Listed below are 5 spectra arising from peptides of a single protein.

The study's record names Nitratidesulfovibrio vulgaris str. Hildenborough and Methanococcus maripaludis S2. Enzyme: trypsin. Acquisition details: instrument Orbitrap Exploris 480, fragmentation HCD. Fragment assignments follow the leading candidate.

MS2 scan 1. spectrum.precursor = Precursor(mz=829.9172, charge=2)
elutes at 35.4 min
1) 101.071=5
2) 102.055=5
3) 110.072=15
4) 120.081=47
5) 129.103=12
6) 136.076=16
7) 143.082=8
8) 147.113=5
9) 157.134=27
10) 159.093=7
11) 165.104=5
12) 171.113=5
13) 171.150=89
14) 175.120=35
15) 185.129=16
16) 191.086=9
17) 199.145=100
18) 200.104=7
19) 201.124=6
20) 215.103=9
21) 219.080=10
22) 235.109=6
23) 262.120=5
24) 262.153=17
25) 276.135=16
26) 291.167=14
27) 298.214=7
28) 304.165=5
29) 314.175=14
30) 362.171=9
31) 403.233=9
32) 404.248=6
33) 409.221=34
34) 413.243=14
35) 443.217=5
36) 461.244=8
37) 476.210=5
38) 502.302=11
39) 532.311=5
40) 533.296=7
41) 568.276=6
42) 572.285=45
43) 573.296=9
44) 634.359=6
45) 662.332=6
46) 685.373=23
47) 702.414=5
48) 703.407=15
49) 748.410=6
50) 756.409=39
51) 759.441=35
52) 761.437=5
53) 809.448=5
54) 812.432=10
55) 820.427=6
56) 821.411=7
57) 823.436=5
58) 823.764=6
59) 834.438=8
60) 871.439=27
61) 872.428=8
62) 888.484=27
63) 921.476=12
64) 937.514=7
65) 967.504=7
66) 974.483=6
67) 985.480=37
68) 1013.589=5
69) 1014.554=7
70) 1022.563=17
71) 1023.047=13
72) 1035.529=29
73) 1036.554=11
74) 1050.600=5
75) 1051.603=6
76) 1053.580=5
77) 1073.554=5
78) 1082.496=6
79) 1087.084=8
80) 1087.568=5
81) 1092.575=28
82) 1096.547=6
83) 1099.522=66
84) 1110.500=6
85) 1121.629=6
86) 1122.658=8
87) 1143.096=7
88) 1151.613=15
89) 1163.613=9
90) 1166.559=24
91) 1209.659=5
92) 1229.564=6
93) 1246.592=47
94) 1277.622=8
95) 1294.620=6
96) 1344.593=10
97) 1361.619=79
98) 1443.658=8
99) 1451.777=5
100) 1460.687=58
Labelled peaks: 175.120: y1, 262.153: y2, 409.221: y3, 572.285: y4, 685.373: y5, 756.409: y6, 871.439: y7, 985.480: y8, 1099.522: y9, 1246.592: y10, 1361.619: y11, 1460.687: y12, 199.145: b2, 298.214: b3, 413.243: b4, 1082.496: y9-NH3, 1229.564: y10-NH3, 1344.593: y11-NH3, 1443.658: y12-NH3, 171.150: a2, 821.411: precursor-NH3^2+, 215.103: int(VD), 235.109: int(FS), 262.120: int(FN), 362.171: int(VDF), 461.244: int(VVDF), 120.081: immonium F, 136.076: immonium Y
Peptide: VVVDFNNDALYFSR (99%)
Probable co-eluting peptide: AIEEPLRQIASNAGFEGSIVVER [z=3] - 185.129: b2, 304.165: y2, 314.175: b3, 403.233: y3, 443.217: b4, 502.302: y4, 702.414: y6, 759.441: y7, 888.484: y8, 937.514: b8, 1050.600: b9, 1092.575: y10, 1121.629: b10, 1163.613: y11

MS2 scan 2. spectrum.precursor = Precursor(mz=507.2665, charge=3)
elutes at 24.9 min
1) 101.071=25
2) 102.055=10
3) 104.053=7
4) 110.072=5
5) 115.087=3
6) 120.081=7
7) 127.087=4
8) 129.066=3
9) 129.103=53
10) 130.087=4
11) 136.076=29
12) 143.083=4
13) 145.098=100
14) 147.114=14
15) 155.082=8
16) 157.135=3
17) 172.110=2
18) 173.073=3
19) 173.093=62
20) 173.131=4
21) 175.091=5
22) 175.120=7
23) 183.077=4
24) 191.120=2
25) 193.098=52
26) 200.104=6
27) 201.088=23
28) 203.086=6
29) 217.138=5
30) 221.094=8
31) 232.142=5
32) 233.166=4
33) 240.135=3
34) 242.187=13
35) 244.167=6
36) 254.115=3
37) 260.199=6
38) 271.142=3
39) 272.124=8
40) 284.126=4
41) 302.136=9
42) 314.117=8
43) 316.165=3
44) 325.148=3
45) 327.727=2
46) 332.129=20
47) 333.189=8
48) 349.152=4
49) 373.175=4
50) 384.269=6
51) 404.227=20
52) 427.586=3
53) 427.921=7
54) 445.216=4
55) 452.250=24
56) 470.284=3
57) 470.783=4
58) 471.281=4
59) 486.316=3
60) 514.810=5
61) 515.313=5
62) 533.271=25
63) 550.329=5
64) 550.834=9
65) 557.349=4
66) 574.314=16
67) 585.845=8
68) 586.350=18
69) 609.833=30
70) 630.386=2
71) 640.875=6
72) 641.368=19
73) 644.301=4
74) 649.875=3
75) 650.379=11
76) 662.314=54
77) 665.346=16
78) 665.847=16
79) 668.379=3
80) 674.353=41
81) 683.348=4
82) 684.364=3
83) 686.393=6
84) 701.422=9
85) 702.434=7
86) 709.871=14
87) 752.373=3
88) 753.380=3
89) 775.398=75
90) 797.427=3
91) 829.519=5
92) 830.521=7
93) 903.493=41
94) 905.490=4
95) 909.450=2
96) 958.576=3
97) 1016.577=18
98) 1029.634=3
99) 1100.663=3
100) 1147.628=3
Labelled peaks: 175.120: y1, 232.142: y2, 333.189: y3, 404.227: y4, 533.271: y5, 662.314: y6, 775.398: y7, 903.493: y8, 452.250: y8^2+, 1016.577: y9, 1147.628: y10, 574.314: y10^2+, 609.833: y11^2+, 674.353: y12^2+, 709.871: y13^2+, 173.093: b2, 302.136: b3, 373.175: b4, 316.165: y3-NH3, 644.301: y6-H2O, 665.346: y12-H2O^2+, 665.847: y12-NH3^2+, 155.082: b2-H2O, 284.126: b3-H2O, 145.098: a2, 175.091: int(AM-CO), 183.077: int(AE-H2O), 201.088: int(AE), 203.086: int(AM), 242.187: int(LK), 254.115: int(AEA-H2O), 272.124: int(AEA), 314.117: int(EAM-H2O), 332.129: int(EAM), 445.216: int(EAML), 486.316: int(MLKI), 102.055: immonium E, 104.053: immonium M
Peptide: TAEAMLKIEEATGR (99%)
Probable co-eluting peptide: GYQAAAQKAQELLK [z=3] - 147.114: y1, 221.094: b2, 260.199: y2, 349.152: b3, 630.386: y5, 701.422: y6, 829.519: y7

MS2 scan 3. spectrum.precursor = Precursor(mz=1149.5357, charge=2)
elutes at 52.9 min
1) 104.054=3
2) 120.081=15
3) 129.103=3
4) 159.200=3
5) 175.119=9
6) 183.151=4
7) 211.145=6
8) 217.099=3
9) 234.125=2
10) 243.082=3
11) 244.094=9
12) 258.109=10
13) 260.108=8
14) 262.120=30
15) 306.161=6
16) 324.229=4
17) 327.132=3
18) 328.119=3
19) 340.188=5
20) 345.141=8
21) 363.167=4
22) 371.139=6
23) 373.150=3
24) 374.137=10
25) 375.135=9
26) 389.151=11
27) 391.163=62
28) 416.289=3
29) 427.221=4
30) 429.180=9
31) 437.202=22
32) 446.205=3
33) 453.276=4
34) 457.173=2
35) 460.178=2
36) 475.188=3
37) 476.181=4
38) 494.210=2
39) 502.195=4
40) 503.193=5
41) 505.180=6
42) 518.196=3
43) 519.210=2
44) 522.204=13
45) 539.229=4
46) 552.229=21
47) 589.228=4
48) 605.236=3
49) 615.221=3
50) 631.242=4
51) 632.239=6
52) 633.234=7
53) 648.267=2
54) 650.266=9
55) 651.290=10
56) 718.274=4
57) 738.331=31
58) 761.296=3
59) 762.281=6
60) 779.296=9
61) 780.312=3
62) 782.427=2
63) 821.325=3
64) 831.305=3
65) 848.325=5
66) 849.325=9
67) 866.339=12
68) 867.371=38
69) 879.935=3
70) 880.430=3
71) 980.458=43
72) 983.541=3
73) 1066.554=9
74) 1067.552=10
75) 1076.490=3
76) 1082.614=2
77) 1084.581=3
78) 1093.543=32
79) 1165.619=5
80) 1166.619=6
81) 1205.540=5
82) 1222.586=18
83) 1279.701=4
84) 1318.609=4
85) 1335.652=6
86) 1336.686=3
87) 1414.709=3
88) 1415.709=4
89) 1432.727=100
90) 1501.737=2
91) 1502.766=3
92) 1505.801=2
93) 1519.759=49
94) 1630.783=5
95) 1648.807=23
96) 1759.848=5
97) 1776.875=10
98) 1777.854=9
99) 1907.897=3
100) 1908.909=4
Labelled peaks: 175.119: y1, 306.161: y2, 437.202: y3, 552.229: y4, 738.331: y6, 867.371: y7, 980.458: y8, 1093.543: y9, 1222.586: y10, 1432.727: y12, 1519.759: y13, 1648.807: y14, 1776.875: y15, 1907.897: y16, 262.120: b2, 391.163: b3, 522.204: b4, 650.266: b5, 866.339: b7, 1318.609: b11, 1414.709: y12-H2O, 1415.709: y12-NH3, 1501.737: y13-H2O, 1630.783: y14-H2O, 1759.848: y15-NH3, 879.935: y15-H2O^2+, 880.430: y15-NH3^2+, 373.150: b3-H2O, 374.137: b3-NH3, 505.180: b4-NH3, 633.234: b5-NH3, 761.296: b6-H2O, 762.281: b6-NH3, 848.325: b7-H2O, 234.125: a2, 363.167: a3, 494.210: a4, 183.151: int(PL-CO), 211.145: int(PL), 244.094: int(NE), 258.109: int(QE), 260.108: int(MQ), 327.132: int(QES-H2O), 340.188: int(PLE), 345.141: int(QES), 371.139: int(EMQ-H2O), 375.135: int(NEM), 389.151: int(EMQ), 427.221: int(ESPL), 453.276: int(PLEI), 476.181: int(MQES), 503.193: int(NEMQ), 518.196: int(EMQE), 104.054: immonium M, 120.081: immonium F, 1908.909: y16 iso1
Peptide: FNEMQESPLEIIESVDMMR (99%)

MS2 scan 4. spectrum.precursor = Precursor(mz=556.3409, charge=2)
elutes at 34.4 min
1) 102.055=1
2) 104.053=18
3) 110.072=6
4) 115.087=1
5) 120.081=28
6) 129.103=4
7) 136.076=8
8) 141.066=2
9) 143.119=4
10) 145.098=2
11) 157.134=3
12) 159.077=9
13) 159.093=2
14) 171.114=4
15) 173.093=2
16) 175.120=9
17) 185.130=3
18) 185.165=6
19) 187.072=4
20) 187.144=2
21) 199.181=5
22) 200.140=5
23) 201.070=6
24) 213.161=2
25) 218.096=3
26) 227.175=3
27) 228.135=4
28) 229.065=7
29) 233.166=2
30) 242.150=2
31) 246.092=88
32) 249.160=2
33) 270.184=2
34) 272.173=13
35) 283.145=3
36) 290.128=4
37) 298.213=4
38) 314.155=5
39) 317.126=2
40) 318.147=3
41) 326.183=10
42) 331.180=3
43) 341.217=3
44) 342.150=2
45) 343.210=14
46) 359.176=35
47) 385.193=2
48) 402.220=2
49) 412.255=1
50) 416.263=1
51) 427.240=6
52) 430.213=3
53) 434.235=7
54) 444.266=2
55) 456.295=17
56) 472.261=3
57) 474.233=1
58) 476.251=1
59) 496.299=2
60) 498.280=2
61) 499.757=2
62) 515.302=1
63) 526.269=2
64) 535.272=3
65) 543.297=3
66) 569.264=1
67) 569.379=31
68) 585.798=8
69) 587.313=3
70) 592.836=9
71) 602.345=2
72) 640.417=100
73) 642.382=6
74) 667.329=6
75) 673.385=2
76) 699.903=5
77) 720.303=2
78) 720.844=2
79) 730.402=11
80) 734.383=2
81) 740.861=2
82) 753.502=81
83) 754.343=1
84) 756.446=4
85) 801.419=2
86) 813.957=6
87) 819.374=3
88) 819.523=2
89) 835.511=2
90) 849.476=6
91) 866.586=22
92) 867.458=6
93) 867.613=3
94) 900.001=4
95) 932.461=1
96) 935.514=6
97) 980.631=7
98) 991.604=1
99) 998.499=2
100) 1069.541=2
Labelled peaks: 175.120: y1, 343.210: y3, 456.295: y4, 569.379: y5, 640.417: y6, 753.502: y7, 866.586: y8, 980.631: y9, 246.092: b2, 359.176: b3, 472.261: b4, 543.297: b5, 326.183: y3-NH3, 229.065: b2-NH3, 342.150: b3-NH3, 526.269: b5-NH3, 218.096: a2, 331.180: a3, 444.266: a4, 515.302: a5, 157.134: int(IA-CO), 185.130: int(IA), 199.181: int(II-CO), 200.140: int(NI-CO), 227.175: int(II), 228.135: int(NI), 298.213: int(IIA), 341.217: int(NII), 412.255: int(NIIA), 104.053: immonium M
Peptide: MNIIAIIPAR (99%)
Probable co-eluting peptide: DAFYTAMHGAWLQR [z=3] - 187.072: b2, 416.263: y3, 602.345: y4, 673.385: y5, 730.402: y6, 867.458: y7, 998.499: y8, 1069.541: y9

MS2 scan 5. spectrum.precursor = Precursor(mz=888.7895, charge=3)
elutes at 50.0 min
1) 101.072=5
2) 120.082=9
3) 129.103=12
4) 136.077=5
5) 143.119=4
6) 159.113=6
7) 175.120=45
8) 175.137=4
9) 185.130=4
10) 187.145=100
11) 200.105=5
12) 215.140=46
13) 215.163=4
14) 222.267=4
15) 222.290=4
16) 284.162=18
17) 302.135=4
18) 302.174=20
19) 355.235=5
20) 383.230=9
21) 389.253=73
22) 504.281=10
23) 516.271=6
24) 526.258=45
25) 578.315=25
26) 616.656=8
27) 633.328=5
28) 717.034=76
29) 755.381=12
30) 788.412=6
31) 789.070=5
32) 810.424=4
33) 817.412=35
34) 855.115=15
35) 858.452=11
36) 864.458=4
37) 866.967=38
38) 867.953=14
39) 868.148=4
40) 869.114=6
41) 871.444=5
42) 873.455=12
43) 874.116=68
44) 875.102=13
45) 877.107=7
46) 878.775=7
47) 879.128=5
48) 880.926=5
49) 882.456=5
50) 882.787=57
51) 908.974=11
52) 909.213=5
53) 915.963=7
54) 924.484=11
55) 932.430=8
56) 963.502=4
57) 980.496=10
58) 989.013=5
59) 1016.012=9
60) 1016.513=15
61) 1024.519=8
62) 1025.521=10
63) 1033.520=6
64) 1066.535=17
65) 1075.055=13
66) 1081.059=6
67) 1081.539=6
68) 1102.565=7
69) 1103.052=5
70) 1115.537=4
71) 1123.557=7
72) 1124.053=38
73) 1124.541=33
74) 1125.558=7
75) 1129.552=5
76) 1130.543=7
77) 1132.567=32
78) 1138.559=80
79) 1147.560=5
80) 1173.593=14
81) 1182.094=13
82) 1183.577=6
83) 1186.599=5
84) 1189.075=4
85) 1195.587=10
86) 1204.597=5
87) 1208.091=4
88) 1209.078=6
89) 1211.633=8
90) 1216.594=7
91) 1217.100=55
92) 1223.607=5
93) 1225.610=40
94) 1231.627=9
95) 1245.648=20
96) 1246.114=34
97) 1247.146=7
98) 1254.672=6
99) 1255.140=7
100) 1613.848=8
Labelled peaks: 175.120: y1, 389.253: y3, 504.281: y4, 633.328: y5, 526.258: y8^2+, 810.424: y13^2+, 866.967: y14^2+, 924.484: y15^2+, 989.013: y16^2+, 1024.519: y17^2+, 1075.055: y18^2+, 1132.567: y19^2+, 1182.094: y20^2+, 1225.610: y21^2+, 215.140: b2, 302.174: b3, 516.271: b5, 817.412: b8, 932.430: b9, 1613.848: b15, 1016.513: b18^2+, 1081.059: b19^2+, 1138.559: b20^2+, 1189.075: b21^2+, 858.452: y14-NH3^2+, 915.963: y15-NH3^2+, 980.496: y16-NH3^2+, 1016.012: y17-NH3^2+, 1066.535: y18-NH3^2+, 1123.557: y19-H2O^2+, 1124.053: y19-NH3^2+, 1173.593: y20-NH3^2+, 1216.594: y21-H2O^2+, 1217.100: y21-NH3^2+, 284.162: b3-H2O, 383.230: b4-H2O, 1129.552: b20-H2O^2+, 187.145: a2, 882.787: precursor-H2O^3+, 185.130: int(LA), 302.135: int(SVD)
Peptide: TLSVDTAEDLARVIEMMREDTLR (99%)

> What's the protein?
3-deoxy-D-manno-octulosonate cytidylyltransferase (DVU_0341, Q72F73, Nitratidesulfovibrio vulgaris).

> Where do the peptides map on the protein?
MNIIAIIPAR (1-10), TAEAMLKIEEATGR (80-93), VVVDFNNDALYFSR (149-162), FNEMQESPLEIIESVDMMR (194-212), TLSVDTAEDLARVIEMMREDTLR (229-251).

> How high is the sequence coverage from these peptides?
The peptides include 80 of the 256 residues of the protein (31%).